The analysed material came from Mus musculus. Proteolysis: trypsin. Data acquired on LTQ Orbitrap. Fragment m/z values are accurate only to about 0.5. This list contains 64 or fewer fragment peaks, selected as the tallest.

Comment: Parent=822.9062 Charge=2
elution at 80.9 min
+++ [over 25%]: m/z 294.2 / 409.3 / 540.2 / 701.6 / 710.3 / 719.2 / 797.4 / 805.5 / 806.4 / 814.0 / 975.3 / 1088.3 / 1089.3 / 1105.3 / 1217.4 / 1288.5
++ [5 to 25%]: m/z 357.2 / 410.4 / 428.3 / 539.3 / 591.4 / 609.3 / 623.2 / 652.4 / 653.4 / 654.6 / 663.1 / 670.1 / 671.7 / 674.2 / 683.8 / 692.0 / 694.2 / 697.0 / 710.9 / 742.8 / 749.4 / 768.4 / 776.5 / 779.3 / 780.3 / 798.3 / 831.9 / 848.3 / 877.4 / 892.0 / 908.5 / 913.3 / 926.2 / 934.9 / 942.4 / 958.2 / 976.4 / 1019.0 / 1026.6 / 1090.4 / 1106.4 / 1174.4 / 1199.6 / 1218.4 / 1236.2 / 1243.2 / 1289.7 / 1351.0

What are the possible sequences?
DQLAQYESGLMDLR[Label:13C(6)] (99%)

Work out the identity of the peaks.
  294.2 y_2
  357.2 b_3
  409.3 y_3
  410.4 y_3 isotope
  428.3 b_4
  539.3 b_5-NH3
  540.2 y_4
  609.3 y_10++
  701.6 y_12++
  710.3 y_6
  719.2 b_6
  779.3 y_7-H2O
  780.3 y_7-NH3
  797.4 y_7
  798.3 y_7 isotope
  814.0 precursor-H2O++
  848.3 b_7
  926.2 y_8
  975.3 b_9-NH3
  976.4 b_9-NH3 isotope
  1089.3 y_9
  1090.4 y_9 isotope
  1105.3 b_10
  1106.4 b_10 isotope
  1199.6 y_10-H2O
  1217.4 y_10
  1288.5 y_11
  1289.7 y_11 isotope

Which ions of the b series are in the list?
b3, b4, b6, b7 and b10.

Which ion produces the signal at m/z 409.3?
The peak at m/z 409.3 is assigned to y_3, which represents the last 3 residues (DLR), charge 1+.